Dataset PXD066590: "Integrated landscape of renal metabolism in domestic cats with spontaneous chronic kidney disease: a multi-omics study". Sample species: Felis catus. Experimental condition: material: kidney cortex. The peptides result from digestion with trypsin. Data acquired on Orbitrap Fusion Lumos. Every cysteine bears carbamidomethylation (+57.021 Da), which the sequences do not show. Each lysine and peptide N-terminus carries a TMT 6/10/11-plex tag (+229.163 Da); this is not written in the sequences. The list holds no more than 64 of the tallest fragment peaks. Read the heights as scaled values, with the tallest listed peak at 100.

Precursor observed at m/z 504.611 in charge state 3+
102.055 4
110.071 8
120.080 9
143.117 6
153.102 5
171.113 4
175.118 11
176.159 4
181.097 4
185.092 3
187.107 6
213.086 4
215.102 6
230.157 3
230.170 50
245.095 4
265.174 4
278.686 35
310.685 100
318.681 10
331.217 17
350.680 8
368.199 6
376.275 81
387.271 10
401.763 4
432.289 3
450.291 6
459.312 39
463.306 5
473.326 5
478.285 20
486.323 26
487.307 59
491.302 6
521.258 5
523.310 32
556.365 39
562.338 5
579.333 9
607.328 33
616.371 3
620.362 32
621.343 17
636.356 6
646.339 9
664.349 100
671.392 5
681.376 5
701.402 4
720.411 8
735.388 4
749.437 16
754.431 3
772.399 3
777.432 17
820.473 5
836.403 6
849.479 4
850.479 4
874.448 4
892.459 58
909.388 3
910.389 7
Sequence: TFEGIDPM[+15.9949]K
Confidence in the match: confident, 99%
Chemical formula: C62[13C]8H112N12[15N]2O20S | Calculated monoisotopic mass: 1510.8107 Da | Cleavages seen: 8 of 8 | Organism: Felis catus | Measured neutral mass: 1510.811 Da
Assignments: {"376.275": "y1", "523.310": "y2", "620.362": "y3", "310.685": "y3^2", "735.388": "y4", "368.199": "y4^2", "331.217": "b1", "478.285": "b2", "607.328": "b3", "664.349": "b4", "777.432": "b5", "892.459": "b6", "459.312": "y2-CH4SO", "556.365": "y3-CH4SO", "278.686": "y3-CH4SO^2", "671.392": "y4-CH4SO", "646.339": "b4-H2O", "874.448": "b6-H2O", "450.291": "a2", "579.333": "a3", "636.356": "a4", "749.437": "a5", "143.117": "internal-GI-CO", "171.113": "internal-GI", "185.092": "internal-DP-CO", "213.086": "internal-DP", "245.095": "internal-PM[+15.9949]", "102.055": "imm(E)", "120.080": "imm(F)", "230.170": "cleaved tag"}